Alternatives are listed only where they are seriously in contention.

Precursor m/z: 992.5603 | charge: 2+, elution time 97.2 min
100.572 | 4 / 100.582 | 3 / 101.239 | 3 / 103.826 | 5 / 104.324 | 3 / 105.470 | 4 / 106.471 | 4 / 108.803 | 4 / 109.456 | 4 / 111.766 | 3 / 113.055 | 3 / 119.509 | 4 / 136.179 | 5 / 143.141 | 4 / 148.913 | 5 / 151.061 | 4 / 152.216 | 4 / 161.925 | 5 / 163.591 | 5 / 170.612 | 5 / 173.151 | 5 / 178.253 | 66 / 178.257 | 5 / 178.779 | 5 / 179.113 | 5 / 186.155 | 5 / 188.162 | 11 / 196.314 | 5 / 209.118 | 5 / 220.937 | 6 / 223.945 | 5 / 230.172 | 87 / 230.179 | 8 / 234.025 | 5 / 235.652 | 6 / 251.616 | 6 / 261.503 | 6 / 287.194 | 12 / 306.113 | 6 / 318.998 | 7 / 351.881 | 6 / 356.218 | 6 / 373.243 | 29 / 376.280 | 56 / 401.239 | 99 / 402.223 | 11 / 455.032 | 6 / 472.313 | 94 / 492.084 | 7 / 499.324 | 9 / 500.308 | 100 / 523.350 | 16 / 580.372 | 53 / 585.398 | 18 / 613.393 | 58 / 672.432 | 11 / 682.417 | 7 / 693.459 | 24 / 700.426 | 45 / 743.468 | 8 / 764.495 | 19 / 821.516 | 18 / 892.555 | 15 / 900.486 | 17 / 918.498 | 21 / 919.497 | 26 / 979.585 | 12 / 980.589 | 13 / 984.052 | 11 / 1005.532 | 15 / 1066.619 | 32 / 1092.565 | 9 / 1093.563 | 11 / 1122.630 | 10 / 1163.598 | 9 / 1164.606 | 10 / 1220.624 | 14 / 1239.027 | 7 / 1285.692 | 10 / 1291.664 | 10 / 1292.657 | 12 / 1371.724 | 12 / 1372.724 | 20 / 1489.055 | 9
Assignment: (+229.16)-GNVISW(+31.99)SSAGALGFK(+229.16)
Est. probability: 0.90
Runners-up: -
Mods: a TMT 6/10/11-plex tag on the N-terminus, dioxidation on W6 and a TMT 6/10/11-plex tag on K15
Monoisotopic mass: 1983.0831 Da
Share of listed intensity explained: 74%
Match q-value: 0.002
Precursor neutral mass: 1983.106 Da
What each peak is: 230.172 whole tag, 287.194 b1, 306.113 internal-SW(+31.99), 373.243 a2, 376.280 y1, 401.239 b2, 472.313 a3, 500.308 b3, 523.350 y2, 580.372 y3, 585.398 a4, 613.393 b4, 672.432 a5, 682.417 b5-H2O, 693.459 y4, 700.426 b5, 764.495 y5, 821.516 y6, 892.555 y7, 900.486 b6-H2O, 918.498 b6, 979.585 y8, 980.589 y8 iso1, 984.052 precursor-NH3++, 1005.532 b7, 1066.619 y9, 1092.565 b8, 1093.563 b8 iso1, 1163.598 b9, 1164.606 b9 iso1, 1220.624 b10, 1291.664 b11, 1292.657 b11 iso1, 1371.724 y11, 1372.724 y11 iso1

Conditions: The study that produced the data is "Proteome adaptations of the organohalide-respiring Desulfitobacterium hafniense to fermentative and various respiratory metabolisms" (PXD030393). Sampled organism(s): Desulfitobacterium hafniense DCB-2. Conditions of this sample: strain: DCB-2; material: cells; extract: OFF-Gel peptide fraction; fraction: 12. The digesting enzyme was trypsin. Spectra were acquired by HCD fragmentation; the instrument was Orbitrap Fusion Lumos.